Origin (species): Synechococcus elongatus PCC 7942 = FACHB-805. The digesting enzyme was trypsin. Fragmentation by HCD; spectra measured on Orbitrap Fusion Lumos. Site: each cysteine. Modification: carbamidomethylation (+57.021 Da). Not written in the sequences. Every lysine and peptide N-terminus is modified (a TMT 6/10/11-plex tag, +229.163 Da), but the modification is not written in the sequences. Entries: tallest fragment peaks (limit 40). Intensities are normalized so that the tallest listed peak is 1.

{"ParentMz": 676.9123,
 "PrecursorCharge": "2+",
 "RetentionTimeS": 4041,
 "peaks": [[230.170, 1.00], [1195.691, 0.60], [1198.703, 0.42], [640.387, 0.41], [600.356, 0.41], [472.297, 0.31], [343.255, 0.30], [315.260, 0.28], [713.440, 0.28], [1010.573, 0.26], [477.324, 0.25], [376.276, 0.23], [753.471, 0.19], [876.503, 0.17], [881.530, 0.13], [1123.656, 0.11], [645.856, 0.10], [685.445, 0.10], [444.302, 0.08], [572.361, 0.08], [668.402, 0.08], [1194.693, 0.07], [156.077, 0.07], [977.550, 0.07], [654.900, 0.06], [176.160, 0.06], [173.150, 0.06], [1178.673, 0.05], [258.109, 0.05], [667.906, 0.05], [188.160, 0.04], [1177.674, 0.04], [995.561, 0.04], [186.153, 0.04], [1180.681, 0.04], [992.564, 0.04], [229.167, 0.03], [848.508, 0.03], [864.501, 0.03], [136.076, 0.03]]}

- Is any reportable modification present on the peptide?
  No.

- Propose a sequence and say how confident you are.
  IEQIYTK
Assignment confidence: secure

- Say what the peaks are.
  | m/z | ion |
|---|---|
| 230.170 | tag ion |
| 640.387 | y3 |
| 600.356 | b3 |
| 472.297 | b2 |
| 343.255 | b1 |
| 315.260 | a1 |
| 713.440 | b4 |
| 1010.573 | y6 |
| 477.324 | y2 |
| 376.276 | y1 |
| 753.471 | y4 |
| 876.503 | b5 |
| 881.530 | y5 |
| 685.445 | a4 |
| 444.302 | a2 |
| 572.361 | a3 |
| 668.402 | precursor-17^2 |
| 977.550 | b6 |
| 258.109 | internal-EQ |
| 667.906 | precursor-18^2 |
| 992.564 | y6-18 |
| 848.508 | a5 |
| 864.501 | y5-17 |
| 136.076 | imm Y |

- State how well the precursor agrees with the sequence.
  Against the calculated m/z of 676.9131, the error is -1.2 ppm.

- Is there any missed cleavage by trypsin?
  No missed sites.

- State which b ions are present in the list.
  b1, b2, b3, b4, b5 and b6.

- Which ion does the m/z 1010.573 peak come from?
  m/z 1010.573 is assigned as y6, that is, the last 6 residues (EQIYTK), charge 1+.